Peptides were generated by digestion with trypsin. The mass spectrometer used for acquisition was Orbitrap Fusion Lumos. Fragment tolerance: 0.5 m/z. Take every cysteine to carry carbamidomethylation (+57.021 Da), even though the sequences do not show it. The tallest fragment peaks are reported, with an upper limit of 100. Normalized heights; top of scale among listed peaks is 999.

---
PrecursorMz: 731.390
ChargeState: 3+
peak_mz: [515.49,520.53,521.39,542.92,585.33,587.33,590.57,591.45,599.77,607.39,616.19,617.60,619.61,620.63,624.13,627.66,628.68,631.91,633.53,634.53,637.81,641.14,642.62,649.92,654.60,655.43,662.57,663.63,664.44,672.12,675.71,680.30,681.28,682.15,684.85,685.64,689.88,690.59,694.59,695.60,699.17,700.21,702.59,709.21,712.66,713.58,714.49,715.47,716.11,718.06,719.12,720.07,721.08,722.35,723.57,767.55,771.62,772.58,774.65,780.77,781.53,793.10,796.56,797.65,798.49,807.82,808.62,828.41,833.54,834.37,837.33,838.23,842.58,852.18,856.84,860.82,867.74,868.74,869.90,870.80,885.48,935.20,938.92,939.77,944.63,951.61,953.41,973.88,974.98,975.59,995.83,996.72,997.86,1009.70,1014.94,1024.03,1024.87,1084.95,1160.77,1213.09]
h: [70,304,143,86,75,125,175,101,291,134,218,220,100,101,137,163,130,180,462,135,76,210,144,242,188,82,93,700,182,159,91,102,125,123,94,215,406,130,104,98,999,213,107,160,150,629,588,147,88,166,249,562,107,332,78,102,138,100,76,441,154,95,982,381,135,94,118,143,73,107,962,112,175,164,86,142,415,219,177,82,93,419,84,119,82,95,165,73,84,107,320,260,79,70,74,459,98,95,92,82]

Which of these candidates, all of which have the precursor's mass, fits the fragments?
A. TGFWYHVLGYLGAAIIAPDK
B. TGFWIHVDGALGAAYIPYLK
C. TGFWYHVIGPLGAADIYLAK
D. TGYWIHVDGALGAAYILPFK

Option B. The b and y ion matches total 4 for A, 17 for B, 7 for C and 7 for D.

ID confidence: firm
Ion assignments:
m/z 520.53: y4
m/z 521.39: y4 13C
m/z 542.92: b10²⁺
m/z 590.57: y11²⁺ or b11-H2O²⁺
m/z 599.77: b11²⁺
m/z 633.53: y5
m/z 634.53: y5 13C
m/z 663.63: b13²⁺
m/z 699.17: b14²⁺
m/z 780.77: b15²⁺
m/z 796.56: y6
m/z 797.65: y6 13C
m/z 837.33: b16²⁺
m/z 867.74: y7
m/z 868.74: y7 13C
m/z 995.83: y9
m/z 1014.94: b19-H2O²⁺
m/z 1024.03: b19²⁺